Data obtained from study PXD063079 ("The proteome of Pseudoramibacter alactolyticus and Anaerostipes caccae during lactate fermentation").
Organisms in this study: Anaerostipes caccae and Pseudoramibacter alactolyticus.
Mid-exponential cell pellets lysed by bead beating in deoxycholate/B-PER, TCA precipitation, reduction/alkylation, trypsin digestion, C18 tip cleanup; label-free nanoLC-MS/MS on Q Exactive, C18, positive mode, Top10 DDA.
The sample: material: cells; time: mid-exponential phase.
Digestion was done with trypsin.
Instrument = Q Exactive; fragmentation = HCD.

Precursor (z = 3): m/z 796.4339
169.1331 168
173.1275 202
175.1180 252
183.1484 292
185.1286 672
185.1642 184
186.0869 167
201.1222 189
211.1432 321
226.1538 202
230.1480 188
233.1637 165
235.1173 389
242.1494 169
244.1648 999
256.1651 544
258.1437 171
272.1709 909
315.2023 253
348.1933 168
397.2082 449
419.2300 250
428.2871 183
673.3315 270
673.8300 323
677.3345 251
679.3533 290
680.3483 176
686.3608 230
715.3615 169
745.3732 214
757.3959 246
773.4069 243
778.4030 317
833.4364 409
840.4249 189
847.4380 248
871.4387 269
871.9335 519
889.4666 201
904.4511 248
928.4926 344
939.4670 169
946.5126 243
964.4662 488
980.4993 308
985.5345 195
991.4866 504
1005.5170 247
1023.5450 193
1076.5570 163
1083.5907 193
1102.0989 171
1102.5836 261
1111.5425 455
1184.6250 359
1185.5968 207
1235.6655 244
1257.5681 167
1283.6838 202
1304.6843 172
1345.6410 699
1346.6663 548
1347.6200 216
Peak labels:
- y2 +PK, 244.1648
- y3 +A, 315.2023
- y4 +I, 428.2871
- y6 +EE, 686.3608
- y7 +F, 833.4364
- y8 +L, 946.5126
- y9 +H, 1083.5907
- y10 +T, 1184.6250
- y11 +V, 1283.6838
- y16++, 928.4926
- y19++ +AYI, 1102.0989
- b2 +AL, 185.1286
- b3 +A, 256.1651
- b4 +Y, 419.2300
- b9, 1005.5170
- b12 +VVT, 1304.6843
- b17++, 980.4993
- y2-H2O, 226.1538
- internal-LAY, 348.1933
Candidates, best first:
#1 ALAYITKEDVVTHLFEEIAPK (99%)
Mods: none
Elemental formula: C111H175N25O33
Calculated mass: 2386.2784 Da
Matched intensity: 32%
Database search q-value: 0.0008
Source protein: Large ribosomal subunit protein bL17 (rplQ, E6MHJ6)
Residues: 63-83
Species: Pseudoramibacter alactolyticus
Observed mass: 2386.280 Da
Order not shown by the fragments: A1-L2, T6-D9, P20-K21